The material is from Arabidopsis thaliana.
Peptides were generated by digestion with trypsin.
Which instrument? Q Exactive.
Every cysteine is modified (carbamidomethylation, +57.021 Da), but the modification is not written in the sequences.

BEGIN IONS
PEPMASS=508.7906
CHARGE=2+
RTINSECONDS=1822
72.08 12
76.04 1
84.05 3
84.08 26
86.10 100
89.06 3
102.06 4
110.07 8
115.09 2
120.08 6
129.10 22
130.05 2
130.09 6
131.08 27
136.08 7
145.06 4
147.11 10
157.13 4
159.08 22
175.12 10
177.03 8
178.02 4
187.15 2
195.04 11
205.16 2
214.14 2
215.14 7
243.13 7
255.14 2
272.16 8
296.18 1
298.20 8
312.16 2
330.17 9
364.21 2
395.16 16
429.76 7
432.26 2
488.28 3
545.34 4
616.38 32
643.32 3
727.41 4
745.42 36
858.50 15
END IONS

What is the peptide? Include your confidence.
SALEAIREK (prob. 99%)

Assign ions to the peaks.
84.05 imm E-H2O; 84.08 imm K-NH3; 86.10 imm L/I; 102.06 imm E; 129.10 y1-H2O; 130.09 y1-NH3; 131.08 a2; 147.11 y1; 159.08 b2; 215.14 internal LE-CO; 243.13 internal LE; 272.16 b3; 364.21 y6-H2O²⁺; 429.76 y7²⁺; 432.26 y3; 545.34 y4; 616.38 y5; 727.41 y6-H2O; 745.42 y6; 858.50 y7

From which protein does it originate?
Probable NADH dehydrogenase [ubiquinone] 1 alpha subcomplex subunit 12 (At3g03100, Q9M9M9), residues 8 to 16.

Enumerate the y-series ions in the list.
y1, y3, y4, y5, y6 and y7.

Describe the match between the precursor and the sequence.
m/z (calc) = 508.7904; error = +0.4 ppm.

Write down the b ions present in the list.
b2 and b3.